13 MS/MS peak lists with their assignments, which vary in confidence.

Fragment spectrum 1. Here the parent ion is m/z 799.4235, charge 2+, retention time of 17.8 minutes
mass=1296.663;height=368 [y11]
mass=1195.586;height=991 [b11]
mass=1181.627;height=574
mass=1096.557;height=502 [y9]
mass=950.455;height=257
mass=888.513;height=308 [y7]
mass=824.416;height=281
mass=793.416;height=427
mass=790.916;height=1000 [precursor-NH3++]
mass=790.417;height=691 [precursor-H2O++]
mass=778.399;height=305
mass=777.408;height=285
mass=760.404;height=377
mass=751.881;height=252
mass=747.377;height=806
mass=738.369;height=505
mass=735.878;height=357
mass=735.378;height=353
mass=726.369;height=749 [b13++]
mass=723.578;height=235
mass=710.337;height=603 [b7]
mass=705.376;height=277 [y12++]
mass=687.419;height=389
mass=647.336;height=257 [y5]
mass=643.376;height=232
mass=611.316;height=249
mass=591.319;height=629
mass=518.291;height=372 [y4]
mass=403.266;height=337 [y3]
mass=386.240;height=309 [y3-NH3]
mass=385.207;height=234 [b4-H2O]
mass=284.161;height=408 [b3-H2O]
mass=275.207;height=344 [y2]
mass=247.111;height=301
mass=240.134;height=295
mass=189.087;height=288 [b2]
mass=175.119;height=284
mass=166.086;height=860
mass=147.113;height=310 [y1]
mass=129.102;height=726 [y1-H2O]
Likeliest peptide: TSLTVADKIEDQKK with a sodium ion in place of a proton (+21.982 Da); the site is not settled (probable, 90%)

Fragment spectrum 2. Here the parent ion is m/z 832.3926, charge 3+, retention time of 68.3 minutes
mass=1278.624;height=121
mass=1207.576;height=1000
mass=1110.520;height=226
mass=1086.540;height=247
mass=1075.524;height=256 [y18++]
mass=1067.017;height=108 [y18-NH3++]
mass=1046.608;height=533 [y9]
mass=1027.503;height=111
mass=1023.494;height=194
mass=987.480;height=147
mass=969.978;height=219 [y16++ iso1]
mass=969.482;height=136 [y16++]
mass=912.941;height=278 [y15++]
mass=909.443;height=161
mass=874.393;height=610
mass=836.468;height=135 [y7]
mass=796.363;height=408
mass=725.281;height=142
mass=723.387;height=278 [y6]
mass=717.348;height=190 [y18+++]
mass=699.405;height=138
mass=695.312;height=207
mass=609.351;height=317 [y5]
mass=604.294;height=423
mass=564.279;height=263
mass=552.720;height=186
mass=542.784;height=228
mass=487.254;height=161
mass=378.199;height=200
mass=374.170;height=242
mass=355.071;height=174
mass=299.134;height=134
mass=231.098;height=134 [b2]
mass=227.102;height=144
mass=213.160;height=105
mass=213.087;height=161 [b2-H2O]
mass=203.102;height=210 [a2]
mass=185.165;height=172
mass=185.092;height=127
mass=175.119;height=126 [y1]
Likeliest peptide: TEDPDLPAFYFDPLINPISHR plus a calcium ion in place of two protons (+37.947 Da), site not determined (possible, 40%)

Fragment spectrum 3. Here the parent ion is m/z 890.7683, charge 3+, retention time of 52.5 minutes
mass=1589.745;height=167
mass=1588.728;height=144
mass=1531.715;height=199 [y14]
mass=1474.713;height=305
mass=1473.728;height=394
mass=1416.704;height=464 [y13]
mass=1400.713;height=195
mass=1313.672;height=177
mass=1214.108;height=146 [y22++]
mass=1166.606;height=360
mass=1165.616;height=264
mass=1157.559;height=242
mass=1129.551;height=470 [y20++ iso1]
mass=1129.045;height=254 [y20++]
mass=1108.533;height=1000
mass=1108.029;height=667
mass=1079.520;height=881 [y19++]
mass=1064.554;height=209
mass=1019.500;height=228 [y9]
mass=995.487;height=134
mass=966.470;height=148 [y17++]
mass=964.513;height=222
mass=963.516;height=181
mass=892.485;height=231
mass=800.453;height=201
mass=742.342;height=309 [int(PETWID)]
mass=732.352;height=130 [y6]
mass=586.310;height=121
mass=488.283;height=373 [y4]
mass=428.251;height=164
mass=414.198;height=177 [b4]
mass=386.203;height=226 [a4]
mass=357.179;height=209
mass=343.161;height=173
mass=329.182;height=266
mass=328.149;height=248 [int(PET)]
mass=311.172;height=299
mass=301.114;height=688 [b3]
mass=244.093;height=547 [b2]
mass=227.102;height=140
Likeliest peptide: (cam)-ADGIVPETWIDGPKDTSVEDALER (unlikely, 35%); or AD(cam)GIVPETWIDGPKDTSVEDALER (unlikely, 5%)

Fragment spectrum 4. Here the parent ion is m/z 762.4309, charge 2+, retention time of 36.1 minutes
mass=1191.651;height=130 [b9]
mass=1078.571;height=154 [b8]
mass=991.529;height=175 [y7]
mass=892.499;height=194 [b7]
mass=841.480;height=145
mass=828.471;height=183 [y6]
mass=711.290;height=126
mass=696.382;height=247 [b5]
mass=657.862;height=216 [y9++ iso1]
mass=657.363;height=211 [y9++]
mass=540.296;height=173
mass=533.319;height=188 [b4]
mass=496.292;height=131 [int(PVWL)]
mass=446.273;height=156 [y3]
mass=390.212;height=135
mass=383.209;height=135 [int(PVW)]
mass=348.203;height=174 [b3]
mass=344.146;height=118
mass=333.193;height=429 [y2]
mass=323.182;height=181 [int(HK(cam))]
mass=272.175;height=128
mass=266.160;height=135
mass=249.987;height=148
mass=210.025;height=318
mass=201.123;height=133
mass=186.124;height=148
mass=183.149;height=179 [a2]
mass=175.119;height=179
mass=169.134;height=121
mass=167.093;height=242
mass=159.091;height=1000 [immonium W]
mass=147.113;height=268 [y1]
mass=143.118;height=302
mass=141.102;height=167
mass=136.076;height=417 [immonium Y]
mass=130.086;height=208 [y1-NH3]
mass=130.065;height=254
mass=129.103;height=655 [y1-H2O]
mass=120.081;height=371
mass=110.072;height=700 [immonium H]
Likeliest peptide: PLHK(cam)YPVWLWK (likely, 70%)

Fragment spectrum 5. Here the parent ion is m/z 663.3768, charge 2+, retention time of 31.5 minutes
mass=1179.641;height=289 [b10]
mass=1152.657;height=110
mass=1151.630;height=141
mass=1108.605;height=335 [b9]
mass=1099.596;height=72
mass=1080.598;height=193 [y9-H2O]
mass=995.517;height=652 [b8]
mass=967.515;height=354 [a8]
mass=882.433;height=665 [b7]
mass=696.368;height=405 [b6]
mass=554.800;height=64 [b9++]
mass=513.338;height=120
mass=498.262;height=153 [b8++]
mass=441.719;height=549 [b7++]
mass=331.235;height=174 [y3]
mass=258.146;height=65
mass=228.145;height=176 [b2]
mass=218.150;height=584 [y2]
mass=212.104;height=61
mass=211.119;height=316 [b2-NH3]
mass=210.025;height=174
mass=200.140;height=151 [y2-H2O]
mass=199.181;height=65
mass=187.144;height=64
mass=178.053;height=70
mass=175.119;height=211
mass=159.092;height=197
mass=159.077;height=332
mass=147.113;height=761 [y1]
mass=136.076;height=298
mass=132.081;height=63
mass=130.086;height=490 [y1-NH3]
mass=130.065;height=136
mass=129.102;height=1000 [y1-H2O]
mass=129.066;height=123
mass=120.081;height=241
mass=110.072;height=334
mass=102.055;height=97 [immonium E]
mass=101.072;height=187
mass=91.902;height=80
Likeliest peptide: ARPELEE(cam)LLAK (likely, 70%)

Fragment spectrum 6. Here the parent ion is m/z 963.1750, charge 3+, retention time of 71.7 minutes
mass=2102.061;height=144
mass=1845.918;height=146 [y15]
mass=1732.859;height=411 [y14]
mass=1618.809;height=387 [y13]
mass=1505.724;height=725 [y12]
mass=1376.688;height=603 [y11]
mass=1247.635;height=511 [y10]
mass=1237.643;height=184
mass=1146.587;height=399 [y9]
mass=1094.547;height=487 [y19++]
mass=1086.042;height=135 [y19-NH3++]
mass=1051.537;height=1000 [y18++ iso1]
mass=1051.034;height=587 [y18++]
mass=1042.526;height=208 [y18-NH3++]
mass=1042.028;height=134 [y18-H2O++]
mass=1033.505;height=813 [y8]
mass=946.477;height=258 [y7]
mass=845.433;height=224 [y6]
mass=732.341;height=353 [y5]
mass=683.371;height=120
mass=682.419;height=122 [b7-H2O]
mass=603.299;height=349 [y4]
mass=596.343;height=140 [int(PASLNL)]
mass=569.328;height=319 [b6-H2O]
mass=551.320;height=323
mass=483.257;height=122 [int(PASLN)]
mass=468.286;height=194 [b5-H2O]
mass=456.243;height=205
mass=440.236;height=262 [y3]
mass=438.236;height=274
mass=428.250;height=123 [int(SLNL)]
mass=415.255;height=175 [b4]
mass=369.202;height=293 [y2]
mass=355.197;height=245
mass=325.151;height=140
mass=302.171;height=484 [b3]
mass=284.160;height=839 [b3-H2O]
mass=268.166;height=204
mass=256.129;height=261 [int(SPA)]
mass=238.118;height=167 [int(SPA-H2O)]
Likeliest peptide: TSIIATISPASLNLEETLSTLEYAH(cam)R (likely, 75%)

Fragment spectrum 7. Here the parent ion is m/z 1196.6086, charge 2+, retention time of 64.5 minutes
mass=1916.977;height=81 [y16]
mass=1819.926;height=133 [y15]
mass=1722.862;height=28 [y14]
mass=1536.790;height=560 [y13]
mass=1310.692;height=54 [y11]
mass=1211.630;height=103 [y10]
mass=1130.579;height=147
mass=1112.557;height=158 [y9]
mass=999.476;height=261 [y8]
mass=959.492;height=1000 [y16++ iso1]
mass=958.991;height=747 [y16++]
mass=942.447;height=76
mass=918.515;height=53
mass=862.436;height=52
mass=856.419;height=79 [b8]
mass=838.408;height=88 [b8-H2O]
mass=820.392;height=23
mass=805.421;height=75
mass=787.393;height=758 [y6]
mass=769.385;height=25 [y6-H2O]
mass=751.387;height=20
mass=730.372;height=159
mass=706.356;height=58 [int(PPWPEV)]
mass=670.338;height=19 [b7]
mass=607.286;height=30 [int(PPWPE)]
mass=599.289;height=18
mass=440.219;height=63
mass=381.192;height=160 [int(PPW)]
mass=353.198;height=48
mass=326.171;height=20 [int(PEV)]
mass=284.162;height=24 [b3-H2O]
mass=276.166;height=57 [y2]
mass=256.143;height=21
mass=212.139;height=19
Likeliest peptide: TSLSSPPWPEVVLPDPVEE(cam)TR (unlikely, 35%); or TSLSSPPWPEVVLPDPVE(cam)ETR (unlikely, 35%)

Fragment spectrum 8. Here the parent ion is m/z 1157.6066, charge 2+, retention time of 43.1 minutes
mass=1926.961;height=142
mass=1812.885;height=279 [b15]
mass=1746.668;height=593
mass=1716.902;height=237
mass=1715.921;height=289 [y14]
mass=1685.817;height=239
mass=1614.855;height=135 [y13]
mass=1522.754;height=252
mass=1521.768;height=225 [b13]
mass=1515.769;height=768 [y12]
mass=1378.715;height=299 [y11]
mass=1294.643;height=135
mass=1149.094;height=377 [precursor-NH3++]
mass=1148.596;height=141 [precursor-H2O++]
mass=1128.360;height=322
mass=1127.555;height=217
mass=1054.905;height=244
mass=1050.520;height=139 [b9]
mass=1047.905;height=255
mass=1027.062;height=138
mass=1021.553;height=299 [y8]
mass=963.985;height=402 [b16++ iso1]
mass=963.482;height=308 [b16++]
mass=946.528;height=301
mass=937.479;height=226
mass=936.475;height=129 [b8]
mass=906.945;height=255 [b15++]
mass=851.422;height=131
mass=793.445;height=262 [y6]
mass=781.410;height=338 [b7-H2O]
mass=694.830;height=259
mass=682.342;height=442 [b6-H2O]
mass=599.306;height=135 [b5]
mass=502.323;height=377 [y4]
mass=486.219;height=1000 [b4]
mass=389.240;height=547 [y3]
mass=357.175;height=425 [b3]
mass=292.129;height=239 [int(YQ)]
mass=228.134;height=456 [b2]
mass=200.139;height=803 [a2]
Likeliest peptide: (cam)-GLEEITVHNKDEVYQILEK (likely, 70%)

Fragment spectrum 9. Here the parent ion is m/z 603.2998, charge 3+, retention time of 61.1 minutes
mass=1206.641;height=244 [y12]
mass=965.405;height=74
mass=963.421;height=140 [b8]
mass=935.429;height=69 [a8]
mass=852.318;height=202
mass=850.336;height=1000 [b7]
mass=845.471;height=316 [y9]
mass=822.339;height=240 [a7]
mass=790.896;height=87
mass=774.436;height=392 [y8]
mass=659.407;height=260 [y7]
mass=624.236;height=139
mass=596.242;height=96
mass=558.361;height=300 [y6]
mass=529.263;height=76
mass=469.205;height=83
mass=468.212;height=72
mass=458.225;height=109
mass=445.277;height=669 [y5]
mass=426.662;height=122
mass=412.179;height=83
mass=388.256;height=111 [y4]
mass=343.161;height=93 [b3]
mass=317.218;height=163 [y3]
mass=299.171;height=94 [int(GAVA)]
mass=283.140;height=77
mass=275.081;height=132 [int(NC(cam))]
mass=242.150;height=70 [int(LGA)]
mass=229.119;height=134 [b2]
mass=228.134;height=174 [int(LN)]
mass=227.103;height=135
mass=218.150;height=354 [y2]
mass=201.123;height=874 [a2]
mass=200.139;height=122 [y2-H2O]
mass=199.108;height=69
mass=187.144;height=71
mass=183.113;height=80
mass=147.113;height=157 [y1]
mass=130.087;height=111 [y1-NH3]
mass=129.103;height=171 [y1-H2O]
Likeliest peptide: DLNC(cam)VPEIADTLGAVAK with a sodium ion in place of a proton (+21.982 Da); the site is not settled (probable, 90%)

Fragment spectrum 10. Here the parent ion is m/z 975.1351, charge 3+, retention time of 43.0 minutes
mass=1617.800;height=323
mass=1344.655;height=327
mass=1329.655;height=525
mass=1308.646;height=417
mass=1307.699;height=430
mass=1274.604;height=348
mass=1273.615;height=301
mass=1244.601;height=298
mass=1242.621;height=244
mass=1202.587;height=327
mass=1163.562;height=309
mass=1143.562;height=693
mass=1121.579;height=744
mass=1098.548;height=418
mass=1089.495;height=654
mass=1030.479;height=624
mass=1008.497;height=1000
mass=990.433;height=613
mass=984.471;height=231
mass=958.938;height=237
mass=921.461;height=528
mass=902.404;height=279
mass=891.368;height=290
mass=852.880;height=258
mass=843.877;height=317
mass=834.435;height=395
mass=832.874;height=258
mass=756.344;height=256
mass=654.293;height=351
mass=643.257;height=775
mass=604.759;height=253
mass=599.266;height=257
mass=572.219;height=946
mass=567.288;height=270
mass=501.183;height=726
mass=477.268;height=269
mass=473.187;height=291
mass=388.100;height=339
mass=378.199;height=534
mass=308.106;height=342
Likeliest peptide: unknown

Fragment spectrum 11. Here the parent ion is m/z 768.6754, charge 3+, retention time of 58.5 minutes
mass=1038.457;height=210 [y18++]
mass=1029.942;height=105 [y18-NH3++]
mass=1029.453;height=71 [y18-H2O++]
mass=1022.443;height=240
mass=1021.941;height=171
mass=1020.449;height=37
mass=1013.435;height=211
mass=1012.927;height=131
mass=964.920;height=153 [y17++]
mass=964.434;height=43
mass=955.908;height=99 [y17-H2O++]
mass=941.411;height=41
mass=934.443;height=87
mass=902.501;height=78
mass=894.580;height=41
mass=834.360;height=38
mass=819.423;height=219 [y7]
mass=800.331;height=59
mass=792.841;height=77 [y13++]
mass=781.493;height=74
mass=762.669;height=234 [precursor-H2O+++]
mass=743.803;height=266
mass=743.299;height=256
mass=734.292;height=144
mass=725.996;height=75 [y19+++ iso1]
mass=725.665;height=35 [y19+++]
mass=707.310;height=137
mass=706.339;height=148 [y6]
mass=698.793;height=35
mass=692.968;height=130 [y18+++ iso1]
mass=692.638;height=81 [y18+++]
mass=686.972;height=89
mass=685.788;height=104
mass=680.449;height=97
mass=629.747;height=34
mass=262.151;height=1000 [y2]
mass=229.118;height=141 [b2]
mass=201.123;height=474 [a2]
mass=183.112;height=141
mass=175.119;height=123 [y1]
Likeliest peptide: EVFGSSLPSNWQDISLEDSR with a calcium ion in place of two protons (+37.947 Da); the site is not settled (possible, 40%)

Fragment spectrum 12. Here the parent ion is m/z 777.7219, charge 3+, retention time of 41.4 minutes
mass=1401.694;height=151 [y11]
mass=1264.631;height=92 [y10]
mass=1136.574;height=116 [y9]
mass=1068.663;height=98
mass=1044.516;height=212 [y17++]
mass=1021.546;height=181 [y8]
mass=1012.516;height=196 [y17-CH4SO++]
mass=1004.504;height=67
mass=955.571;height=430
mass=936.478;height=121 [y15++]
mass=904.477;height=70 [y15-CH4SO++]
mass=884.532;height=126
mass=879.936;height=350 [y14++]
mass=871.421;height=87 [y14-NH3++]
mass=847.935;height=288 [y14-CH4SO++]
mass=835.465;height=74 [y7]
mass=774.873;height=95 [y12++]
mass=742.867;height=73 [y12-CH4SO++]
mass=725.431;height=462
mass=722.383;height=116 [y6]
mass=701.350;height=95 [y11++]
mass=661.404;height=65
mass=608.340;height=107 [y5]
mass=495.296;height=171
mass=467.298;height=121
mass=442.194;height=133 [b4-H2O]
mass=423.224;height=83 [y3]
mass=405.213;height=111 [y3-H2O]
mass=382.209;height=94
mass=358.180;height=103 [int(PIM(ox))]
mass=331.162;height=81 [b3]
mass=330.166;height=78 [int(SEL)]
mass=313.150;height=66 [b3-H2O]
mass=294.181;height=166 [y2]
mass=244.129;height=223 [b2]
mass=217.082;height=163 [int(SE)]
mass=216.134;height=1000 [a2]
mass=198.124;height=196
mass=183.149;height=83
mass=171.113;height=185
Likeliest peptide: (cam)-SVSELPIM(ox)HQDWLNGKEFK (likely, 70%)

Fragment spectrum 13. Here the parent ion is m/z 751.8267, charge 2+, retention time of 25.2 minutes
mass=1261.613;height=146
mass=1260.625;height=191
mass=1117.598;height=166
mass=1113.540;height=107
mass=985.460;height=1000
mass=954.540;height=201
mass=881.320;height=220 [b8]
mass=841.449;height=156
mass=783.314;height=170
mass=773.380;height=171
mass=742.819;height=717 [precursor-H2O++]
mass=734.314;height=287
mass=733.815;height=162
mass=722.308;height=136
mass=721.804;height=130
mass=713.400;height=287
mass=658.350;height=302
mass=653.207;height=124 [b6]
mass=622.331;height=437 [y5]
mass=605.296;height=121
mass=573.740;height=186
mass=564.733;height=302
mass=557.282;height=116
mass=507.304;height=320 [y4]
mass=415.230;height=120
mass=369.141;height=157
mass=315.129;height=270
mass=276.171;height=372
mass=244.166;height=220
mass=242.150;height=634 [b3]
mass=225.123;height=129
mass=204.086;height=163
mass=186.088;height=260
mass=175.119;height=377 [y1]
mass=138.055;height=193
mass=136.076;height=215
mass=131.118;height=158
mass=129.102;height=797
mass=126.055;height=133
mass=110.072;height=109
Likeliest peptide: IGADEEIDDFKGR with a calcium ion in place of two protons (+37.947 Da) (unlocalised) (possible, 40%)

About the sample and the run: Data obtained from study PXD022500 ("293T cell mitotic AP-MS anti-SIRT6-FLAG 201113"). Species of origin: Homo sapiens. The study asks how SIRT6 and the anaphase-promoting complex (APC/C) regulate each other during mitosis. HEK293T cells stably expressing FLAG-tagged SIRT6 or an empty vector were arrested in mitosis with paclitaxel, and anti-FLAG immunoprecipitates were analysed by affinity purification mass spectrometry to find SIRT6 interaction partners. Paclitaxel-arrested 293T cells lysed, anti-FLAG immunoprecipitation, SDS-PAGE, in-gel tryptic digestion; nano-LC C18 120 min gradient, Q Exactive HF-X DDA, ion trap CID MS/MS; Sequest HT/Proteome Discoverer and SAINT scoring. Recorded for this sample: strain: HEK293T; material: cells; treatment: paclitaxel (mitotic arrest); time: mitosis; medium: DMEM with 10% fetal bovine serum; extract: anti-FLAG immunoprecipitation, in-gel digest. The sample was digested using trypsin. MS/MS fragmentation: HCD.